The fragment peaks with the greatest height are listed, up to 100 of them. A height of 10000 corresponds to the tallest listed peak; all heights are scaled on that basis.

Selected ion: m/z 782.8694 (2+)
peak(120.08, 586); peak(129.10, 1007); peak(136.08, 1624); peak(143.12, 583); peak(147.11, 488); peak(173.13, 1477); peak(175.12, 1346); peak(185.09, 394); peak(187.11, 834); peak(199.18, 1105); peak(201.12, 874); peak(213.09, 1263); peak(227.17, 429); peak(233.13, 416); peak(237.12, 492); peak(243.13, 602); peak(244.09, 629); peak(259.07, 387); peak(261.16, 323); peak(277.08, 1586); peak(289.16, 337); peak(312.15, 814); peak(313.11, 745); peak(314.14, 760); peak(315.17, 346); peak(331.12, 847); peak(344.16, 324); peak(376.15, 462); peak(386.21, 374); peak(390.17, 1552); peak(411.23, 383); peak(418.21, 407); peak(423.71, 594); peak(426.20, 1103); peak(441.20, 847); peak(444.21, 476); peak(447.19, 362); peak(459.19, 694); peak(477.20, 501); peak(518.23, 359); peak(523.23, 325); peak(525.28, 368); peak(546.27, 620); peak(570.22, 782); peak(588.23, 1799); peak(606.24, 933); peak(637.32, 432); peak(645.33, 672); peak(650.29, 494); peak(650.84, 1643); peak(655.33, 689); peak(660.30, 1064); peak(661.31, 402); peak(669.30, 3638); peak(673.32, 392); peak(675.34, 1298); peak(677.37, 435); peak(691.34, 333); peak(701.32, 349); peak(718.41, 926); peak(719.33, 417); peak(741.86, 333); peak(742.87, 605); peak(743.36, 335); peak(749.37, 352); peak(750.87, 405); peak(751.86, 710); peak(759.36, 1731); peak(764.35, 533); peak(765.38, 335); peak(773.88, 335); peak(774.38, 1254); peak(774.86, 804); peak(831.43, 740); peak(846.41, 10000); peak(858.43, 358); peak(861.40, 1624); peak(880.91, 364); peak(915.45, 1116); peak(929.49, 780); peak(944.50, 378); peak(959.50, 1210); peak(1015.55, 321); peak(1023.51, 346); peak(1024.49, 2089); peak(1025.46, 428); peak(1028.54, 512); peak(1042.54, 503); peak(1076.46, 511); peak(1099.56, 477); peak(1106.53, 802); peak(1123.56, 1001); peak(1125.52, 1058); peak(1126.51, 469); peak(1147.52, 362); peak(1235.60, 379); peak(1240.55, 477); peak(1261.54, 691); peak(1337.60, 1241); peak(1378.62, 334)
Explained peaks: y1 at 175.12; y5 at 650.29; y7 at 846.41; y7(2+) at 423.71; y8 at 959.50; y9 at 1106.53; b5 at 606.24; b6 at 719.33; b8 at 915.45; b3-18 at 312.15; b4-18 at 441.20; b5-18 at 588.23; b6-64 at 655.33; b6-18 at 701.32; prec-64(2+) at 750.87; internal LEM(+15.99) at 390.17
Candidates, best first:
#1 ESLEM(+15.99)IPVQM(+15.99)AER, almost certain, 98%
Modifications: oxidation on M5 and oxidation on M10; Formula: C64H109N17O24S2; Calculated monoisotopic mass: 1563.7273 Da; Precursor mass error: -1.9 ppm; Share of listed intensity explained: 28%; Cleavages seen: 5 of 12; Measured neutral mass: 1563.724 Da; Residues the ladder does not order: E1-E4, P7-V8, Q9-E12

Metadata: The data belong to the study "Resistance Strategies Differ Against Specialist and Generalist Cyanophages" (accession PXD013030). Conditions of this sample: organism: Synechococcus; treatment: cyanophage infection. Digested with trypsin. Spectra were recorded on Q Exactive using HCD fragmentation.